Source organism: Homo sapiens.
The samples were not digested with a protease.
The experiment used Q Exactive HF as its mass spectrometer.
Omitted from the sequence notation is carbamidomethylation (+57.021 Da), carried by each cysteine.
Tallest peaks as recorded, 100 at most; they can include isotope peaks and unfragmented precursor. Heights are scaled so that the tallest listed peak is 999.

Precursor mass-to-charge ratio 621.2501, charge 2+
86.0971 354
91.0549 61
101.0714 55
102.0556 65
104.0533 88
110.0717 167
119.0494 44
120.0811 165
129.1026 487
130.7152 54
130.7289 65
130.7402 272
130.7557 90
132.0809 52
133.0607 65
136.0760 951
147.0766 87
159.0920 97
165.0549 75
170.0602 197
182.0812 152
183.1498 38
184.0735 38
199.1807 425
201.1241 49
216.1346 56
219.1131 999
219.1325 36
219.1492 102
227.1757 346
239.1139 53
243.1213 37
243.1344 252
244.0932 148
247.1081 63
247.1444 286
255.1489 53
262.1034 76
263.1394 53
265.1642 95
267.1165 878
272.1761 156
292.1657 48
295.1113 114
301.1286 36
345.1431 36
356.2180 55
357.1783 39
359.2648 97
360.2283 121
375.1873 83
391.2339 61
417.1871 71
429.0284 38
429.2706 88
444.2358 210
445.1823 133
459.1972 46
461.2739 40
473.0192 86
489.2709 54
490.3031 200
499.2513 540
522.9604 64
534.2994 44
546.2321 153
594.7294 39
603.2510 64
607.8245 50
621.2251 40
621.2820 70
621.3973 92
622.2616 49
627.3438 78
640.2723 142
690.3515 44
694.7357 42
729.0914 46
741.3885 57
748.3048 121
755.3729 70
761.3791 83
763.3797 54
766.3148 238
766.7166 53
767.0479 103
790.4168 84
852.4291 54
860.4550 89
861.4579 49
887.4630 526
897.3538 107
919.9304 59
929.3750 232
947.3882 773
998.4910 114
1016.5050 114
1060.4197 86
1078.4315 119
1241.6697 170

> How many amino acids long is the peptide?
Residues: 10.

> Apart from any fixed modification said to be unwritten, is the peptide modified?
The answer is no.

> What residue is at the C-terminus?
Tyrosine [Y].

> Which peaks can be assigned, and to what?
182.08 [y1 +Y]; 345.14 [y2 +Y]; 640.27 [y5 +HTG]; 947.39 [y8 +SGY]; 1078.43 [y9 +M]; 295.11 [b2 +YM]; 897.35 [b8]; 1060.42 [b9 +Y]; 929.38 [y8-H2O]; 267.12 [a2]; 445.18 [internal SGYH]; 459.20 [internal GYHT]; 104.05 [M immonium]; 110.07 [H immonium]; 136.08 [Y immonium]

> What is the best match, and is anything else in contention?
YMSGYHTGYY, probability 0.99

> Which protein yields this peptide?
Survival motor neuron protein (SMN1, Q16637), residues 268 to 277.